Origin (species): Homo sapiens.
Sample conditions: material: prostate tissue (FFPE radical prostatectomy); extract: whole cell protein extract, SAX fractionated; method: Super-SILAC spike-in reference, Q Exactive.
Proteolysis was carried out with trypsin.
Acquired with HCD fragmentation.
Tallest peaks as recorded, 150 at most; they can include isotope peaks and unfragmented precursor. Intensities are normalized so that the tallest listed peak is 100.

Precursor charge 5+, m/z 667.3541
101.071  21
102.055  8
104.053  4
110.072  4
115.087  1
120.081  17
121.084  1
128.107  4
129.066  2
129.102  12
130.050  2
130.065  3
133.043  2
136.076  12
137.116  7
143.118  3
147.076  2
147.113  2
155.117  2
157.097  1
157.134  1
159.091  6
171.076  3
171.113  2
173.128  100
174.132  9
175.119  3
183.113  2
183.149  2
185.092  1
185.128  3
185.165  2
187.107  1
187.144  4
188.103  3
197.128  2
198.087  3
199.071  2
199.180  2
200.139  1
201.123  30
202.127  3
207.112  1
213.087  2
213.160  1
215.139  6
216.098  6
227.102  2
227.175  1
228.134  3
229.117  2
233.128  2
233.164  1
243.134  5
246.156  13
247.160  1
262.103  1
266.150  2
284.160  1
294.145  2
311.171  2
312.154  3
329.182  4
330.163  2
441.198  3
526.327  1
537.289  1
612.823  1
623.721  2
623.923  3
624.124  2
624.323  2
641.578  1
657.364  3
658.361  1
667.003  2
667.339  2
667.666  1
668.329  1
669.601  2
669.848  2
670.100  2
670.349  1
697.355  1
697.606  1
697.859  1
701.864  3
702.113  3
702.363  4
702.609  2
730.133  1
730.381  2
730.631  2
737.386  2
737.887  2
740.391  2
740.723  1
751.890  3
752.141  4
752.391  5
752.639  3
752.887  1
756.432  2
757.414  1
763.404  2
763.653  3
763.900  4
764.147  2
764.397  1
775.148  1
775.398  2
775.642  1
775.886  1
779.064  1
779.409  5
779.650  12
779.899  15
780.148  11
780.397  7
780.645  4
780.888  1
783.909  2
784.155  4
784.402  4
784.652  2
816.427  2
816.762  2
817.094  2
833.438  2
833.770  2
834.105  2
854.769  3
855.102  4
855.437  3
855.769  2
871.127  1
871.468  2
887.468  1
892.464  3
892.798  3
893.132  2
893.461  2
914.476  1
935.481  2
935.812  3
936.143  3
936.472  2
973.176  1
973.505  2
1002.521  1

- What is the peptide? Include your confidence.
  TVQSLEIDLDSM(+15.99)RNLKASLENSLREVEAR
Probability: 0.99

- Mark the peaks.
  101.071 Q immonium, 102.055 E immonium, 104.053 M immonium, 173.128 a2+, 174.132 a2+ M+1, 175.119 y1+, 183.113 b2-H2O+, 188.103 y3++, 201.123 b2+, 202.127 b2+ M+1, 246.156 y2+, 247.160 y2+ M+1, 311.171 b3-H2O+, 312.154 b3-NH3+, 329.182 b3+, 537.289 y9++, 701.864 y12++, 702.363 y12++ M+1, 737.386 y13++, 737.887 y13++ M+1, 740.391 y19+++, 740.723 y19+++ M+1, 816.427 y21+++, 816.762 y21+++ M+1, 817.094 y21+++ M+2, 854.769 y22+++, 855.102 y22+++ M+1, 855.437 y22+++ M+2, 855.769 y22+++ M+3, 892.464 y23+++, 892.798 y23+++ M+1, 893.132 y23+++ M+2, 893.461 y23+++ M+3, 935.481 y24+++, 935.812 y24+++ M+1, 936.143 y24+++ M+2, 936.472 y24+++ M+3, 973.176 y25+++, 973.505 y25+++ M+1

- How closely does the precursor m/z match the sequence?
  Taking 667.3481 as the calculated m/z, the error equals +9.0 ppm.